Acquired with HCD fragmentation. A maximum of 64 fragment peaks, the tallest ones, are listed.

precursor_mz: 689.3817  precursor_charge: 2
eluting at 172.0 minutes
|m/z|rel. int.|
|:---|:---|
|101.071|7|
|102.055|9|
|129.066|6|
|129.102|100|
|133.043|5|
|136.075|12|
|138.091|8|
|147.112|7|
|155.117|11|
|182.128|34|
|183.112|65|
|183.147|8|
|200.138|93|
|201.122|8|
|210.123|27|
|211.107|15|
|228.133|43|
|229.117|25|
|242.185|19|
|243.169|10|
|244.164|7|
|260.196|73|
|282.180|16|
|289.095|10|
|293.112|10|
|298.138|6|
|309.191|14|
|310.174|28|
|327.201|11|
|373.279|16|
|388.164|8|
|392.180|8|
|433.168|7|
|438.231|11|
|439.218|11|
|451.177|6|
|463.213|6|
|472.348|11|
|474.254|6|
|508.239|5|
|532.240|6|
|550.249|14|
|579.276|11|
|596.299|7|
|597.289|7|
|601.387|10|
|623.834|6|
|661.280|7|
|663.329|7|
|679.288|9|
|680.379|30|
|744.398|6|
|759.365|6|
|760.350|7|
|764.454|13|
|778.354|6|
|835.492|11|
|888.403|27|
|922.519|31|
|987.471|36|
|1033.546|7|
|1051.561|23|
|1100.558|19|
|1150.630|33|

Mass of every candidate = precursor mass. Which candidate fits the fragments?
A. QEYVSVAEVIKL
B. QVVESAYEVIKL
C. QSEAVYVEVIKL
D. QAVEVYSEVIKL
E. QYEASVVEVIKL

B fits best. Matches (b and y ions) = 5 for A, 12 for B, 5 for C, 5 for D and 5 for E.

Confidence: 99%
Marked peaks:
101.071	a1
102.055	imm E
136.075	imm Y
200.138	a2
201.122	internal-VE-CO
210.123	b2-H2O
211.107	b2-NH3
228.133	b2
229.117	internal-VE
242.185	y2-H2O
243.169	y2-NH3
260.196	y2
293.112	internal-YE
309.191	b3-H2O
310.174	b3-NH3
327.201	b3
373.279	y3
392.180	internal-YEV
438.231	b4-H2O
439.218	b4-NH3
451.177	internal-ESAY
463.213	internal-AYEV
472.348	y4
596.299	b6-H2O
597.289	b6-NH3
601.387	y5
623.834	b11²⁺
680.379	precursor-H2O²⁺
759.365	b7-H2O
760.350	b7-NH3
764.454	y6
835.492	y7
888.403	b8-H2O
922.519	y8
987.471	b9-H2O
1033.546	y9-H2O
1051.561	y9
1100.558	b10-H2O
1150.630	y10